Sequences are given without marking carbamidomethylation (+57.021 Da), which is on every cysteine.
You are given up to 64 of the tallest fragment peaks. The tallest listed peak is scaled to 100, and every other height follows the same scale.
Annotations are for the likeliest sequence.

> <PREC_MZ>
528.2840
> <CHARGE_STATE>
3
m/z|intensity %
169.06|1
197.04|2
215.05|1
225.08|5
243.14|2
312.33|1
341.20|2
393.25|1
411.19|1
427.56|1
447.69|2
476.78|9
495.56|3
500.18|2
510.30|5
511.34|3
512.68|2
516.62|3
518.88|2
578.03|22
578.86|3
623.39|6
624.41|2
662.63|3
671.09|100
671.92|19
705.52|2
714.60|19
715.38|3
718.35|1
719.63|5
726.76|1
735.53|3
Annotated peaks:
623.39,y6
578.03,y10++
671.09,y11++
714.60,y12++
476.78,y12+++
243.14,b2
225.08,b2-H2O
624.41,y6 isotope
Candidates, best first: {"(ac)-LSWFQQKPGQPPK": "less likely"}

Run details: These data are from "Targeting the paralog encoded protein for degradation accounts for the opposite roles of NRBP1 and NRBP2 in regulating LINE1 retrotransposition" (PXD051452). Sample source (organism): Homo sapiens. Sample details: strain: MCF-7; material: cells; extract: immunoprecipitate, in-gel trypsin digest. Proteins were cut into peptides with trypsin. Expect fragment mass errors of up to 0.5 m/z.